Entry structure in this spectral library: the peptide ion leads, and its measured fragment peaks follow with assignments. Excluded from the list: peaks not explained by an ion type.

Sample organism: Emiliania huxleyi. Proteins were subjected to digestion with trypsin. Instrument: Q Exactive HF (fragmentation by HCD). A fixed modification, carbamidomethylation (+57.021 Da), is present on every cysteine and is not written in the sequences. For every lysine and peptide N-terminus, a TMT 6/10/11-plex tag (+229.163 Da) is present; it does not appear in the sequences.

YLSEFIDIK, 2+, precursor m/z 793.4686
120.0811	463	immonium F
136.0759	718	immonium Y
201.1235	34	int. LS
230.1704	999	whole tag
365.2387	126	a1
376.2759	368	y1
393.2336	245	b1
478.3223	31	a2
489.3601	272	y2
506.3181	82	b2
593.3509	47	b3
604.3858	51	y3
694.3944	29	a4
722.3930	74	b4
869.4597	56	b5
982.5469	28	b6
1097.5725	58	b7
Estimated confidence: confident

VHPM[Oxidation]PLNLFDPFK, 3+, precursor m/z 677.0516
110.0718	78	immonium H
120.0812	393	immonium F
230.1706	999	whole tag
282.1794	131	b3²⁺
301.2442	191	a1
325.1875	247	int. PLN
329.2390	411	b1
355.6971	184	b4²⁺
376.2762	595	y1
438.3032	152	a2
466.2982	645	b2
523.3451	154	y2
620.3978	499	y3
646.3885	188	b4-CH4SO
710.3867	75	b4
Estimated confidence: confident

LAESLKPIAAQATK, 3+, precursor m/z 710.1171
101.0715	13	immonium Q
183.1494	44	int. PI-CO
211.1443	21	int. PI
230.1704	999	whole tag
282.1816	21	int. PIA
315.2594	106	a1
343.2544	158	b1
353.2185	14	int. PIAA
376.2759	190	y1
414.2916	87	b2
455.3184	13	int. KP
477.3238	93	y2
481.2771	13	int. PIAAQ
515.3400	22	a3
543.3346	94	b3
548.3608	89	y3
550.8577	167	b6²⁺
558.3820	15	int. SLK
599.3840	27	b7²⁺
612.3544	14	b4-H2O
630.3666	79	b4
655.9261	70	b8²⁺
659.3914	32	y4-NH3
676.4181	44	y4
691.4451	36	b9²⁺
693.4471	20	y9²⁺
715.4547	15	a5
726.9641	14	b10²⁺
743.4501	35	b5
747.4559	45	y5
818.4928	49	y6
893.5439	17	y13²⁺
1028.6309	125	y8
1100.7070	26	b6
Estimated confidence: confident

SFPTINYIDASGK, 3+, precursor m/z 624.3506
120.0812	196	immonium F
136.0760	999	immonium Y
159.0767	40	int. AS
187.0716	26	int. DA
201.1236	38	int. ID-CO
228.1346	95	int. IN
229.1187	57	int. ID
230.1705	724	whole tag
250.1189	132	int. NY-CO
278.1139	49	int. NY
289.2076	31	a1
317.2026	151	b1
346.1764	51	int. FPT
376.2762	317	y1
433.2977	469	y2
436.2758	75	a2
446.2608	32	b2-H2O
464.2712	285	b2
520.3300	275	y3
573.3571	25	y4-H2O
591.3671	173	y4
618.3459	60	precursor-H2O³⁺
634.3766	36	a4
644.3612	198	b4-H2O
662.3718	246	b4
706.3939	152	y5
747.4614	35	a5
775.4551	77	b5
889.4990	191	b6
Estimated confidence: confident

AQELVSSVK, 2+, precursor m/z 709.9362
230.1703	999	whole tag
273.2124	90	a1
301.2074	114	b1
376.2758	237	y1
401.2698	22	a2
429.2662	72	b2
475.3442	49	y2
530.3139	47	a3
558.3086	136	b3
562.3774	32	y3
643.3975	18	a4
649.4083	66	y4
671.3926	88	b4
748.4763	24	y5
770.4608	37	b5
861.5610	25	y6
926.5145	24	b7-H2O
Estimated confidence: confident